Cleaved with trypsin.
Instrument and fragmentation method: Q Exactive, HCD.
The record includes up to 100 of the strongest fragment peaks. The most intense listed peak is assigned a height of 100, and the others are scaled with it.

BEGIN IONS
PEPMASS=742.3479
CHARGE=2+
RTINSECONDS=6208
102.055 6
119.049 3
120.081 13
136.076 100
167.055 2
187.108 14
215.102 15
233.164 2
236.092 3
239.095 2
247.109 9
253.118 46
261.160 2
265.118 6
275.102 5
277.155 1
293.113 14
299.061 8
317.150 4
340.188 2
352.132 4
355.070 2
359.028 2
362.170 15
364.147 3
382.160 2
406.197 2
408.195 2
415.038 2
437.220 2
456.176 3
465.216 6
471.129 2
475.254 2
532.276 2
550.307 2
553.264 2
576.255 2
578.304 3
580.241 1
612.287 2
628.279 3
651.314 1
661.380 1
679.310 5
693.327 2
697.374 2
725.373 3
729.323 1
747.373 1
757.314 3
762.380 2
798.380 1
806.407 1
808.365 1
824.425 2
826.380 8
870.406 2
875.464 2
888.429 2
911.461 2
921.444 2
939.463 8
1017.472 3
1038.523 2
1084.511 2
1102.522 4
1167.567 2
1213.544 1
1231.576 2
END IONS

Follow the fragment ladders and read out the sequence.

For the precursor at m/z 742.3479 in charge state 2+, the neutral mass is 1482.681 Da.

Beginning at a proton (1.007), read the b ions from the N-terminus:
b2 215.102: +214.095 = maybe D + V; order not shown
b3 362.170: +147.068 = F
b4 475.254: +113.084 = L/I
b5 532.276: +57.022 = G
b6 679.310: +147.034 = M(+15.99)
b7 826.380: +147.070 = F
b8 939.463: +113.083 = L/I
b9 1102.522: +163.059 = Y
b10 1231.576: +129.054 = E
Interval from the last b ion to the full peptide (MH+ less H2O): 234.10 = maybe A + Y, or F + S, or H + P; order not shown

Sequence with mass gaps: <gap 214.095>FLGM[Oxidation]FLYE<gap 234.10>. Read L as L or I.

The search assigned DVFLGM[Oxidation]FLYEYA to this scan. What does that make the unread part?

214.095 Da is DV, whose residues add up to 214.095.
234.10 Da is YA, whose residues add up to 234.100.
The peptide's calculated mass is 1482.674 Da.

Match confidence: 99%
Fragment matches: [(253.118, "y2"), (382.160, "y3"), (215.102, "b2"), (362.170, "b3"), (475.254, "b4"), (532.276, "b5"), (679.310, "b6"), (826.380, "b7"), (939.463, "b8"), (1102.522, "b9"), (1231.576, "b10"), (364.147, "y3-18"), (762.380, "b7-64"), (808.365, "b7-18"), (875.464, "b8-64"), (1038.523, "b9-64"), (1084.511, "b9-18"), (1167.567, "b10-64"), (187.108, "a2"), (651.314, "a6"), (798.380, "a7"), (233.164, "internal-FL-28"), (261.160, "internal-FL"), (265.118, "internal-YE-28"), (275.102, "internal-YE-18"), (277.155, "internal-LY"), (293.113, "internal-YE"), (352.132, "internal-GM[Oxidation]F"), (406.197, "internal-LYE"), (408.195, "internal-M[Oxidation]FL"), (456.176, "internal-YEY"), (465.216, "internal-FLGM[Oxidation]"), (553.264, "internal-FLYE"), (102.055, "Imm-E"), (120.081, "Imm-F"), (136.076, "Imm-Y")]